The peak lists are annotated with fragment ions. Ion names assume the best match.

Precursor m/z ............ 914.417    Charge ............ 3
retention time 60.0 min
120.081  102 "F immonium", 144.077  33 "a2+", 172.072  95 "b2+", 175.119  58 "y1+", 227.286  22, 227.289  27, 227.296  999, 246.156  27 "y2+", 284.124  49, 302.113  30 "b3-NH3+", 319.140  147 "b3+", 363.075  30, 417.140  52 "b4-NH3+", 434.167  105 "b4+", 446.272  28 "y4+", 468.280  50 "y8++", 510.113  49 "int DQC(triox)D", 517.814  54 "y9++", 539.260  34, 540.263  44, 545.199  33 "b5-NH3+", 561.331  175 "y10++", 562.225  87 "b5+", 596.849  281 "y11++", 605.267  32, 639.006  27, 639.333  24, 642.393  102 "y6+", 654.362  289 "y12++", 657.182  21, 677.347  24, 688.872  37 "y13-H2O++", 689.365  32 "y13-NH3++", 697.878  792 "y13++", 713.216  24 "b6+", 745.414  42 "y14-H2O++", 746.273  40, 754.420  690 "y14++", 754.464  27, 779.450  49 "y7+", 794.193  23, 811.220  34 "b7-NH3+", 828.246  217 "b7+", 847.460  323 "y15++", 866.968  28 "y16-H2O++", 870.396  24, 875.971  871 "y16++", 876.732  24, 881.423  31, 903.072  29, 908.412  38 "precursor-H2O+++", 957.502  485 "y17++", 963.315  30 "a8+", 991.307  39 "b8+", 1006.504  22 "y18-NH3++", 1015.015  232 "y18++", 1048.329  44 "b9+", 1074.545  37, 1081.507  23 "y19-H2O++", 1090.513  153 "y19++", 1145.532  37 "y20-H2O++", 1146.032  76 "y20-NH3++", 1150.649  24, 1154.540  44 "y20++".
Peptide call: NGFDQC(triox)DYGWLSDASVRHPVTVAR, probability 90%
PTMs: trioxidation on C6 | Chemical formula: C117H173N35O40S | Explained intensity: 79% | Order taken from the database: N1-G2, P19-V20, T21-V22

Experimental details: Taxonomy: Homo sapiens. Protease for the digest: trypsin. Instrument = Orbitrap Exploris 480; fragmentation = HCD.